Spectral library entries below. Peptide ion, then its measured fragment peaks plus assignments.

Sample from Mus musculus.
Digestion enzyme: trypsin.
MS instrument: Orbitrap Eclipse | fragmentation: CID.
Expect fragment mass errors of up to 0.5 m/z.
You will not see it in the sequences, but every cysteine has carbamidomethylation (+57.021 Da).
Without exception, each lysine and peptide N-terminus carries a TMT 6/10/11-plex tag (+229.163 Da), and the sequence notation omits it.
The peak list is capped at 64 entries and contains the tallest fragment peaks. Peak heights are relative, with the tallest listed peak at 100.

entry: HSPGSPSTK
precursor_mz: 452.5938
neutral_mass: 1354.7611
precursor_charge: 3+
MZ: [185.0,230.3,304.4,304.9,313.2,322.3,330.2,331.3,334.2,339.2,348.3,365.8,367.1,374.7,375.3,376.2,377.3,387.9,396.8,416.9,422.1,422.8,423.9,425.2,426.3,430.5,431.4,434.6,436.7,438.0,439.6,440.6,441.6,442.3,442.9,443.8,446.6,459.3,468.1,472.7,473.4,477.3,478.6,481.9,486.4,490.9,495.2,528.4,546.2,550.8,551.5,554.7,555.5,564.4,574.3,600.1,608.2,643.3,661.5,666.9,677.3,678.3,695.3,696.5]
h: [2,4,2,2,12,12,5,100,3,23,28,4,5,5,1,13,1,10,8,2,2,1,2,2,3,2,24,13,5,1,2,94,2,1,4,4,55,1,1,3,2,20,1,6,2,5,3,4,1,2,2,1,2,18,3,1,3,2,23,1,8,3,54,4]
ion: [null,null,null,null,null,"y4-18(2+)",null,"y4(2+)",null,"a1 or b5-18(2+)","b5(2+)",null,"b1","y5(2+)",null,"y1","y1+i","b6-18(2+)","b6(2+)",null,null,null,null,null,"a2",null,"b7-18(2+)",null,null,null,null,"b7(2+)",null,null,null,null,"parent-18(3+)",null,null,null,null,"y2",null,null,null,"b8(2+)",null,null,null,null,"b3",null,null,"y3",null,null,"b4",null,"y4",null,null,null,"b5",null]
Confidence in the match: 99%

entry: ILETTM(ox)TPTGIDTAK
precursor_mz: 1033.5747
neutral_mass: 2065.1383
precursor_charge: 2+
MZ: [343.3,376.2,447.2,456.4,548.3,585.4,663.3,686.4,787.4,833.3,870.4,916.5,920.2,926.5,927.7,929.3,934.5,953.4,969.4,971.2,979.9,992.6,997.9,1001.0,1001.6,1002.8,1003.6,1005.3,1007.3,1011.5,1012.1,1012.7,1013.5,1015.7,1024.5,1132.5,1215.5,1279.5,1316.6,1380.6,1403.6,1417.7,1454.6,1481.6,1518.9,1659.7,1690.7,1723.8]
h: [1,3,1,2,7,4,2,2,3,2,3,1,2,1,1,1,4,1,11,5,6,10,3,3,100,3,1,1,1,4,2,2,3,8,1,5,2,1,1,1,2,2,2,4,4,2,1,2]
ion: [null,"y1",null,null,"y3","b3","y4","b4","b5",null,null,null,null,null,null,null,null,null,null,null,null,null,null,null,null,null,null,null,null,null,null,null,"y8-18",null,null,null,null,null,null,null,null,null,null,"y12","b12",null,null,null]
Confidence in the match: 99%

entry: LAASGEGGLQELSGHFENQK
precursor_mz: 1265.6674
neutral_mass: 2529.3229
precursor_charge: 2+
MZ: [414.4,485.4,504.3,572.3,618.5,629.3,730.5,747.4,758.4,815.3,872.4,894.4,895.4,957.4,985.5,1014.0,1023.6,1031.5,1058.9,1078.2,1085.8,1088.5,1089.5,1094.6,1113.5,1114.6,1157.5,1175.4,1176.1,1176.7,1178.2,1179.3,1186.8,1187.4,1188.4,1201.7,1222.7,1224.6,1233.7,1242.8,1248.0,1288.7,1355.8,1399.6,1417.7,1418.9,1424.7,1442.8,1481.8,1499.8,1528.8,1545.9,1608.9,1636.8,1658.8,1715.9,1756.0,1773.0,1783.9,1901.9,1912.8,1913.8,1958.7,1959.8]
h: [21,27,11,22,46,15,24,32,67,18,36,61,15,15,45,16,15,47,13,17,19,66,12,38,47,11,14,99,12,15,17,10,21,10,50,14,45,12,38,77,70,64,72,10,43,11,14,45,13,26,32,33,13,46,12,21,20,100,23,11,37,12,26,11]
ion: ["b2","b3","y2","b4","y3","b5",null,"y4","b6","b7","b8","y5","y5+i","a9 or b17(2+)","b9","b18(2+)","y17(2+)","y6","y18(2+)","b19(2+)",null,"y7","y7+i","y19(2+)","b10","b10+i","y8-18","y8",null,null,null,null,null,null,null,null,null,"b11-18",null,null,null,"y9","b12","y10-18","y10",null,"b13-18","b13",null,"b14",null,"y11",null,"b15","y12","y13",null,"y14","b16","y15",null,null,null,null]
Confidence in the match: 99%